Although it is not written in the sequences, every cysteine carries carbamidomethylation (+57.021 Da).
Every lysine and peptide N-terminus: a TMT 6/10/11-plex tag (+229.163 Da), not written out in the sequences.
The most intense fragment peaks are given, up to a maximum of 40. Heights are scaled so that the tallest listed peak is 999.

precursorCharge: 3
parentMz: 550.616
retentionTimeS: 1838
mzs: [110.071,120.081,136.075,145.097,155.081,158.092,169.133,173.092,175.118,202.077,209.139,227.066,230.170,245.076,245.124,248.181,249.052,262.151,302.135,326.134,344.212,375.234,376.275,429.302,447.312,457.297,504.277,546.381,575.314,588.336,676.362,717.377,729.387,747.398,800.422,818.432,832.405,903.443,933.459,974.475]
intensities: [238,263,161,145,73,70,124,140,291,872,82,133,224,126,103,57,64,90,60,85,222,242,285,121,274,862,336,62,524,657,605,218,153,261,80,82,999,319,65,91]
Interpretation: NLMEDAATAEISR
Conf.: 99%
Modifications: only the fixed ones
Formula: C65[13C]4H117N18[15N]O25S
Matched intensity: 74%
Observed mass: 1648.826 Da
Annotation: 175.118 y(1); 262.151 y(2); 375.234 y(3); 504.277 y(4); 575.314 y(5); 676.362 y(6); 747.398 y(7); 818.432 y(8); 933.459 y(9); 344.212 b(1); 457.297 b(2); 588.336 b(3); 717.377 b(4); 832.405 b(5); 903.443 b(6); 974.475 b(7); 158.092 y(1)-NH3; 245.124 y(2)-NH3; 729.387 y(7)-H2O; 800.422 y(8)-H2O; 429.302 a(2); 145.097 AT-CO internal; 155.081 AT-H2O internal; 173.092 AT internal; 227.066 ED-H2O internal; 245.076 ED internal; 302.135 TAE internal; 230.170 cleaved tag

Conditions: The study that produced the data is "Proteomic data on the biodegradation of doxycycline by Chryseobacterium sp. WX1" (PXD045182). organism=Chryseobacterium sp. P567. The digesting enzyme was trypsin. The spectra come from Orbitrap Exploris 480, and fragmentation was by HCD.